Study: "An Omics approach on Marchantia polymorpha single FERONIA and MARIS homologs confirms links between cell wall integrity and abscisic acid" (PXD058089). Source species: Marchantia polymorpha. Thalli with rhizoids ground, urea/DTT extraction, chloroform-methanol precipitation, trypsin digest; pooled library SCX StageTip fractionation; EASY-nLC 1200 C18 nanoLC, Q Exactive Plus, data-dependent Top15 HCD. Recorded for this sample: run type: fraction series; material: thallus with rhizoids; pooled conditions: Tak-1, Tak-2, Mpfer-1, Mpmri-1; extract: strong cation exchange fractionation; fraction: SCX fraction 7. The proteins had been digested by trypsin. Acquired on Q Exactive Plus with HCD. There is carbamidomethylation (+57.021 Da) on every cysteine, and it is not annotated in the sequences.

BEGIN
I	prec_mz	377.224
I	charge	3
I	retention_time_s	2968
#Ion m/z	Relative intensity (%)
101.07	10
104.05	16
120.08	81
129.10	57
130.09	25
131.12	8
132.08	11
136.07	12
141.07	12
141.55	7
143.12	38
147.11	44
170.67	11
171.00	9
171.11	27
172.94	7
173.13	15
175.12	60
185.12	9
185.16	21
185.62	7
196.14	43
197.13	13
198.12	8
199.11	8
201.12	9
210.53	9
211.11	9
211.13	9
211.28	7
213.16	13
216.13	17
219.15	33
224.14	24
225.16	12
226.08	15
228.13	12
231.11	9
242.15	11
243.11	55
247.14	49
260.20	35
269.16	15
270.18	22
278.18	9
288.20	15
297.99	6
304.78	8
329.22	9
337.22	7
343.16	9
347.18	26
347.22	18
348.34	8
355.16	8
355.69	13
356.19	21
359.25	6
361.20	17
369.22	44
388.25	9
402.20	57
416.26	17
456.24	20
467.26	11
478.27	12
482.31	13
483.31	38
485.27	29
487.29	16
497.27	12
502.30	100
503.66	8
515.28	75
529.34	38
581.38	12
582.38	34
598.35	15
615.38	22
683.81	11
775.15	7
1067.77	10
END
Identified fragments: Imm-Q (101.07) | y1-H2O+ (129.10) | y1-NH3+ (130.09) | y1+ (147.11) | b2-H2O+ (198.12) | b2-NH3+ (199.11) | b2+ (216.13) | y2+ (260.20) | b3-H2O+ (269.16) | internal-LNQ (356.19) | y3+ (388.25) | b4+ (402.20) | internal-DLLN (456.24) | y4-NH3+ (485.27) | a5+ (487.29) | b5-H2O+ (497.27) | y4+ (502.30) | b5+ (515.28) | y5-NH3+ (598.35) | y5+ (615.38)
Peptide matches:
1. SKADLLNQLK 0.99
Modified residues: none
Molecular formula: C49H88N14O16
Monoisotopic mass: 1128.6503 Da
Backbone bonds with an ion: 7 of 9
Source protein: 60S ribosomal protein L35 (AXG93_4123s1140, A0A176WJX3)
Protein positions: 13-22
Taxon: Marchantia polymorpha
Residues the ladder does not order: S1-K2, A3-D4